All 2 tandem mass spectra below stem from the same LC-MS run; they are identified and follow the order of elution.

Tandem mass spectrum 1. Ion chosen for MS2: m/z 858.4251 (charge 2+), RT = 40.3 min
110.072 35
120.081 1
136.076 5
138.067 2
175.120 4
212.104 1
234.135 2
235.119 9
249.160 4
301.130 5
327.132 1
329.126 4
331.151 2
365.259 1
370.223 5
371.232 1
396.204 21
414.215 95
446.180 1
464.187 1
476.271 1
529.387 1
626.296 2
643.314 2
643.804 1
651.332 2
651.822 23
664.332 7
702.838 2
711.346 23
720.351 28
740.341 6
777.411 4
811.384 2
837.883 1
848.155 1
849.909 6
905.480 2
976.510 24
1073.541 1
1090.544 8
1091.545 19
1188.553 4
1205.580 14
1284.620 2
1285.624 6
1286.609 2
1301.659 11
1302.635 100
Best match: LYHPN(+0.98)NAQLGMAVMR [0.85] / LYHPNN(+0.98)AQLGMAVMR [0.15]
Same sequence; the site is what is uncertain.
Bonds covered: 10 of 14
Order taken from the database: L1-Y2, G10-M11, A12-M14
Identified fragments, assuming the first:
m/z 175.120: y1
m/z 476.271: y4
m/z 664.332: y6
m/z 777.411: y7
m/z 905.480: y8
m/z 976.510: y9
m/z 1090.544: y10
m/z 1205.580: y11
m/z 1302.635: y12
m/z 651.822: y12²⁺
m/z 720.351: y13²⁺
m/z 414.215: b3
m/z 626.296: b5
m/z 740.341: b6
m/z 811.384: b7
m/z 1073.541: y10-NH3
m/z 1188.553: y11-NH3
m/z 1285.624: y12-NH3
m/z 643.314: y12-NH3²⁺
m/z 396.204: b3-H2O
m/z 1091.545: b10-H2O
m/z 249.160: a2
m/z 849.909: prec-NH3²⁺
m/z 235.119: internal HP
m/z 301.130: internal YH
m/z 327.132: internal PN(+0.98)N
m/z 110.072: immonium H
m/z 136.076: immonium Y

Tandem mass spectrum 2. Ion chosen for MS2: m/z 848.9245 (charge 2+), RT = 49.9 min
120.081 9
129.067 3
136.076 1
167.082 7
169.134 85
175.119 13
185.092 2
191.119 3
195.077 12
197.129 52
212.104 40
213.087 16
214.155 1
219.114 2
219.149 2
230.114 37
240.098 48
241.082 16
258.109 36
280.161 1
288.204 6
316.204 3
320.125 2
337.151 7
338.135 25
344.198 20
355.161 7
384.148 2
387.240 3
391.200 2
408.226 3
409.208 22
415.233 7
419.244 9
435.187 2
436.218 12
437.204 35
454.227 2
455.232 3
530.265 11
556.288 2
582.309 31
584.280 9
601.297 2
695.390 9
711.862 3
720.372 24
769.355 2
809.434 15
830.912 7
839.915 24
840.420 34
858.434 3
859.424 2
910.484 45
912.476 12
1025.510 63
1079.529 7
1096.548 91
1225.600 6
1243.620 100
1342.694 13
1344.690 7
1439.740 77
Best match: QEPVFADTNIYMLR [0.99]
Bonds covered: 12 of 13
Order taken from the database: Q1-E2
Identified fragments:
m/z 175.119: y1
m/z 288.204: y2
m/z 419.244: y3
m/z 582.309: y4
m/z 695.390: y5
m/z 809.434: y6
m/z 910.484: y7
m/z 1025.510: y8
m/z 1096.548: y9
m/z 1243.620: y10
m/z 1342.694: y11
m/z 1439.740: y12
m/z 720.372: y12²⁺
m/z 258.109: b2
m/z 355.161: b3
m/z 454.227: b4
m/z 601.297: b5
m/z 1079.529: y9-NH3
m/z 1225.600: y10-H2O
m/z 711.862: y12-NH3²⁺
m/z 240.098: b2-H2O
m/z 241.082: b2-NH3
m/z 337.151: b3-H2O
m/z 338.135: b3-NH3
m/z 436.218: b4-H2O
m/z 437.204: b4-NH3
m/z 769.355: b7-H2O
m/z 230.114: a2
m/z 839.915: prec-H2O²⁺
m/z 169.134: internal PV-CO
m/z 191.119: internal FA-CO
m/z 197.129: internal PV
m/z 219.114: internal FA
m/z 344.198: internal PVF
m/z 391.200: internal NIY
m/z 415.233: internal PVFA
m/z 435.187: internal FADT
m/z 530.265: internal PVFAD
m/z 120.081: immonium F
m/z 136.076: immonium Y
m/z 840.420: prec-H2O²⁺ 13C

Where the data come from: Species of origin: Homo sapiens. Digestion was done with trypsin. Precursor fragmentation: HCD.